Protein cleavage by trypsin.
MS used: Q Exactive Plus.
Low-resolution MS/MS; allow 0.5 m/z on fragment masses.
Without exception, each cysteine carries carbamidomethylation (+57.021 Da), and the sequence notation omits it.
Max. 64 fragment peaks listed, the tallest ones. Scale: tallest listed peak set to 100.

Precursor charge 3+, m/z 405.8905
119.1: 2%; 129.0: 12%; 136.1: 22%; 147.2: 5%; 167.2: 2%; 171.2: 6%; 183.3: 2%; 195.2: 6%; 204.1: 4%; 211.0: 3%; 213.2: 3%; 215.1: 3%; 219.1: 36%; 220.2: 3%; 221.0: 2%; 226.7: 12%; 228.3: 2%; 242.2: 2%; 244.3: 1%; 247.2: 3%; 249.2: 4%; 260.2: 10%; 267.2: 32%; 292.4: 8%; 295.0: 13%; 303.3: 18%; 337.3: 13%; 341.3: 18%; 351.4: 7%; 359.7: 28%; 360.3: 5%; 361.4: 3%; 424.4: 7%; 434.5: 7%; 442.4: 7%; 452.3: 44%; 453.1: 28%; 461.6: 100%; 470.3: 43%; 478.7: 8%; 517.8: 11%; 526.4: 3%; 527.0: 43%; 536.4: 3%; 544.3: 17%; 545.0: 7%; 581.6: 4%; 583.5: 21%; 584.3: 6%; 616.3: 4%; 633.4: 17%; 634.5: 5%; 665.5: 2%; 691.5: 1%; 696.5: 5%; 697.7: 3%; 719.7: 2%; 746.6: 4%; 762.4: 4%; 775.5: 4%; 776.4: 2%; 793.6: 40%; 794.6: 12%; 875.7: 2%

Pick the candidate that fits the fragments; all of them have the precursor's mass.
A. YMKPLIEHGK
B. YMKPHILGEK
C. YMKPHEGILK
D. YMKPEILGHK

A; YMKPLIEHGK. The b and y ion matches total 16 for A, 10 for B, 8 for C and 11 for D.

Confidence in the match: confident
Peak identities: 147.2 -> y1 +K; 204.1 -> y2 +G; 341.3 -> y3 +H; 171.2 -> y3 2+; 470.3 -> y4 +E; 583.5 -> y5 +I; 292.4 -> y5 2+; 696.5 -> y6 +L; 793.6 -> y7 +P; 461.6 -> y8 2+ +K; 527.0 -> y9 2+ +M; 295.0 -> b2 +YM; 633.4 -> b5 +KPL; 746.6 -> b6 +I; 875.7 -> b7 +E; 517.8 -> y9-H2O 2+; 267.2 -> a2; 452.3 -> y4-H2O or y8-H2O 2+; 136.1 -> immonium Y; 584.3 -> y5 M+1; 634.5 -> b5 M+1; 794.6 -> y7 M+1